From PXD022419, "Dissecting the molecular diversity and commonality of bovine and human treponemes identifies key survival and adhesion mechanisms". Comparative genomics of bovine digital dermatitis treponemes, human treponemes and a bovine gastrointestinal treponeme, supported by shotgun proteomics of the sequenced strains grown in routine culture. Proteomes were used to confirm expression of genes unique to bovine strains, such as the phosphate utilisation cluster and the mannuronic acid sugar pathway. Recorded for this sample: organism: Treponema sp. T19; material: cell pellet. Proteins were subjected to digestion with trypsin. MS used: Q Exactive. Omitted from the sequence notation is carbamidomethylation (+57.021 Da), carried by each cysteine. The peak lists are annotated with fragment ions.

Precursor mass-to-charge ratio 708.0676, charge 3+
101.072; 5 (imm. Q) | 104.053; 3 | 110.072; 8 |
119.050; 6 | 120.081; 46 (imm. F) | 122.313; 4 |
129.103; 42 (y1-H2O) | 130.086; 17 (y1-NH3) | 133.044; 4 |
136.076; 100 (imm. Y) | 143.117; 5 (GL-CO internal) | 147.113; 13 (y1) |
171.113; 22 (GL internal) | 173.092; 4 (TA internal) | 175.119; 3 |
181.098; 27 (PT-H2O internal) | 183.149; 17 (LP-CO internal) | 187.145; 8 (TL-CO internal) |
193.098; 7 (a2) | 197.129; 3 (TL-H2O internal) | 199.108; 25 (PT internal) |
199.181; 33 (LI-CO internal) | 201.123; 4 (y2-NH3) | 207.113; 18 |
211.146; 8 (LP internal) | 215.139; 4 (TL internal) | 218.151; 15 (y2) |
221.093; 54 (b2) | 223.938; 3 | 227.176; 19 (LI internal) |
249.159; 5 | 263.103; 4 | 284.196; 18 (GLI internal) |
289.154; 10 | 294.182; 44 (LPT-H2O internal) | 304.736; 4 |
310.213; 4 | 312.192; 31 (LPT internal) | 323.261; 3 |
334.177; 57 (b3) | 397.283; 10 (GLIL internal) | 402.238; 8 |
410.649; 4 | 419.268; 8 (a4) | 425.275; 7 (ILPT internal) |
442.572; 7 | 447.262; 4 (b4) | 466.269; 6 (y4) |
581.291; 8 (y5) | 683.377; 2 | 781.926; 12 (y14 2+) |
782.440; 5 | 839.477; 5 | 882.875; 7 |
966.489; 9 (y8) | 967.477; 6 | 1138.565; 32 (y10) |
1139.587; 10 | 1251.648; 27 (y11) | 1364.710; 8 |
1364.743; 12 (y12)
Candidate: YGLILPTLLTAEQKDTFAK
Posterior probability: 99%
Modifications: none | Elemental formula: C99H160N22O29 | Error: +4.1 ppm | Intensity explained: 84% | Cleavages seen: 12 of 18 | Source protein: Uncharacterized protein (HMPREF9195_01223, A0AA87NUK7) | Location: 152-170 | Neutral mass: 2121.181 Da